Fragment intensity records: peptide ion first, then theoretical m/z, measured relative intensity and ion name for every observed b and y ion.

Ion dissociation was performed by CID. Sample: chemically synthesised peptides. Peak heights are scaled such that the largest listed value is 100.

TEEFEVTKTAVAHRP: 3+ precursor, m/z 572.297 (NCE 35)
205.119(1) (y3²⁺)
231.098(10) (b2)
240.638(2) (y4²⁺)
272.172(2) (y2)
290.172(2) (y5²⁺)
325.690(1) (y6²⁺)
360.140(4) (b3)
376.214(2) (y7²⁺)
409.231(8) (y3)
440.262(2) (y8²⁺)
480.268(14) (y4)
482.735(3) (b8²⁺)
490.785(4) (y9²⁺)
507.209(2) (b4)
533.259(5) (b9²⁺)
540.320(7) (y10²⁺)
579.336(10) (y5)
604.841(9) (y11²⁺)
618.311(2) (b11²⁺)
636.251(1) (b5)
650.373(4) (y6)
653.830(1) (b12²⁺)
678.375(18) (y12²⁺)
722.359(2) (b13²⁺)
735.320(6) (b6)
742.896(100) (y13²⁺)
751.421(4) (y7)
800.410(12) (b14²⁺)
807.418(6) (y14²⁺)
836.367(1) (b7)
879.516(1) (y8)
964.462(1) (b8)
980.564(1) (y9)
1065.510(1) (b9)
1079.632(1) (y10)
1136.547(2) (b10)
1208.675(1) (y11)
1235.615(1) (b11)
1306.652(1) (b12)

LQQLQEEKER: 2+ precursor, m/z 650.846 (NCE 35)
242.150(30) (b2)
304.162(11) (y2)
370.208(30) (b3)
409.704(2) (y6²⁺)
432.257(34) (y3)
466.246(5) (y7²⁺)
483.293(11) (b4)
499.269(2) (b8²⁺)
530.275(50) (y8²⁺)
561.299(30) (y4)
563.791(2) (b9²⁺)
594.304(33) (y9²⁺)
611.351(9) (b5)
690.342(43) (y5)
740.394(7) (b6)
818.400(73) (y6)
869.436(12) (b7)
931.484(71) (y7)
997.531(4) (b8)
1059.543(100) (y8)
1126.574(16) (b9)
1187.601(1) (y9)

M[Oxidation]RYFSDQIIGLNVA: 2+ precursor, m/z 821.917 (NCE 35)
303.166(2) (y3)
304.144(1) (b2)
416.250(1) (y4)
467.207(1) (b3)
473.272(5) (y5)
529.242(1) (b8²⁺)
585.784(2) (b9²⁺)
586.356(9) (y6)
614.276(10) (b4)
614.295(10) (b10²⁺)
670.837(13) (b11²⁺)
699.440(3) (y7)
701.308(2) (b5)
727.858(30) (b12²⁺)
748.399(1) (y13²⁺)
777.393(100) (b13²⁺)
816.334(1) (b6)
827.499(1) (y8)
942.525(1) (y9)
944.393(4) (b7)
1029.557(2) (y10)
1057.477(19) (b8)
1170.561(38) (b9)
1176.626(1) (y11)
1227.583(4) (b10)
1339.689(1) (y12)
1340.667(18) (b11)
1454.710(1) (b12)
1495.790(1) (y13)
1553.778(1) (b13)

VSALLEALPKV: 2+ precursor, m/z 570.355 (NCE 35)
187.108(2) (b2)
246.181(6) (y2)
258.145(4) (b3)
264.181(1) (y5²⁺)
343.234(100) (y3)
371.229(8) (b4)
385.245(5) (y7²⁺)
441.787(1) (y8²⁺)
456.318(36) (y4)
477.305(5) (y9²⁺)
484.313(18) (b5)
511.816(8) (b10²⁺)
520.821(1) (y10²⁺)
527.355(14) (y5)
613.356(11) (b6)
656.398(35) (y6)
684.393(29) (b7)
769.482(39) (y7)
797.477(85) (b8)
882.566(11) (y8)
894.529(7) (b9)
953.603(18) (y9)
1022.624(4) (b10)
1040.635(4) (y10)

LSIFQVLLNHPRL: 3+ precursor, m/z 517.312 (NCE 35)
201.123(10) (b2)
261.661(2) (y4²⁺)
288.203(1) (y2)
314.207(2) (b3)
318.682(2) (y5²⁺)
375.224(6) (y6²⁺)
385.256(6) (y3)
431.767(6) (y7²⁺)
461.276(4) (b4)
481.301(8) (y8²⁺)
522.315(1) (y4)
545.330(30) (y9²⁺)
583.340(1) (b10²⁺)
589.334(1) (b5)
618.864(81) (y10²⁺)
631.866(1) (b11²⁺)
636.358(3) (y5)
675.406(100) (y11²⁺)
688.403(1) (b6)
709.917(9) (b12²⁺)
718.922(43) (y12²⁺)
749.442(2) (y6)
801.487(2) (b7)
862.526(1) (y7)
914.571(1) (b8)
961.594(1) (y8)
1028.614(1) (b9)
1089.653(1) (y9)
1236.721(1) (y10)

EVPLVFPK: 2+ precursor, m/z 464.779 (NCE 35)
147.113(2) (y1)
229.118(8) (b2)
244.166(3) (y2)
302.197(1) (y5²⁺)
326.171(1) (b3)
350.723(100) (y6²⁺)
391.234(40) (y3)
400.257(1) (y7²⁺)
439.255(1) (b4)
490.302(3) (y4)
538.324(1) (b5)
603.386(2) (y5)
685.392(1) (b6)
700.439(26) (y6)
782.445(1) (b7)
799.508(1) (y7)

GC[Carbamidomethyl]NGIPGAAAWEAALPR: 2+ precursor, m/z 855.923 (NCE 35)
272.172(3) (y2)
332.102(1) (b3)
385.256(3) (y3)
389.124(1) (b4)
456.293(2) (y4)
457.248(10) (y8²⁺)
502.208(9) (b5)
527.330(2) (y5)
528.285(1) (y10²⁺)
599.261(1) (b6)
605.322(5) (y12²⁺)
656.282(4) (b7)
656.373(4) (y6)
661.864(1) (y13²⁺)
690.375(1) (y14²⁺)
727.319(3) (b8)
747.397(1) (y15²⁺)
798.356(3) (b9)
827.412(6) (y16²⁺)
842.452(4) (y7)
869.393(1) (b10)
913.489(3) (y8)
984.526(5) (y9)
1055.473(2) (b11)
1055.563(2) (y10)
1112.585(2) (y11)
1184.515(1) (b12)
1209.637(100) (y12)
1255.552(1) (b13)
1322.722(1) (y13)
1326.590(3) (b14)
1379.743(1) (y14)
1439.674(5) (b15)
1493.786(1) (y15)
1536.726(1) (b16)

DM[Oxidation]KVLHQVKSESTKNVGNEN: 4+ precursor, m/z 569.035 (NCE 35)
196.086(1) (b3²⁺)
262.103(7) (y2)
263.070(7) (b2)
290.150(1) (b7³⁺)
302.162(2) (b5²⁺)
323.173(2) (b8³⁺)
370.692(15) (b6²⁺)
376.146(5) (y3)
391.165(3) (b3)
433.168(12) (y4)
434.721(11) (b7²⁺)
436.213(3) (y12³⁺)
437.896(8) (b11³⁺)
438.215(8) (y8²⁺)
469.235(7) (y13³⁺)
481.731(9) (y9²⁺)
484.255(14) (b8²⁺)
500.589(26) (b13³⁺)
532.236(60) (y5)
557.608(100) (y15³⁺)
581.302(14) (b15³⁺)
589.768(6) (y11²⁺)
591.819(7) (b10²⁺)
595.303(14) (y16³⁺)
603.317(9) (b5)
614.324(73) (b16³⁺)
628.325(16) (y17³⁺)
633.332(70) (b17³⁺)
646.279(12) (y6)
656.340(32) (b11²⁺)
671.024(62) (y18³⁺)
671.346(62) (b18³⁺)
699.856(23) (b12²⁺)
703.350(69) (y13²⁺)
740.376(23) (b6)
750.380(20) (b13²⁺)
767.379(10) (y14²⁺)
774.374(7) (y7)
814.427(8) (b14²⁺)
835.908(2) (y15²⁺)
868.435(1) (b7)
871.449(3) (b15²⁺)
875.422(5) (y8)
892.450(3) (y16²⁺)
949.494(4) (b17²⁺)
962.454(2) (y9)
967.503(3) (b8)
1006.515(1) (b18²⁺)
1095.598(1) (b9)
1178.528(1) (y11)
1182.630(1) (b10)

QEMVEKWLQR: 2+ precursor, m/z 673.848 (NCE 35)
258.108(14) (b2)
303.178(12) (y2)
373.181(6) (b6²⁺)
389.149(18) (b3)
416.262(47) (y3)
430.243(16) (y6²⁺)
466.221(1) (b7²⁺)
479.777(10) (y7²⁺)
488.217(14) (b4)
522.763(1) (b8²⁺)
545.297(98) (y8²⁺)
586.792(9) (b9²⁺)
602.341(100) (y4)
609.819(22) (y9²⁺)
617.260(36) (b5)
730.436(78) (y5)
745.355(11) (b6)
859.478(96) (y6)
931.434(8) (b7)
958.547(43) (y7)
1044.518(7) (b8)
1089.587(46) (y8)
1172.577(14) (b9)
1218.630(3) (y9)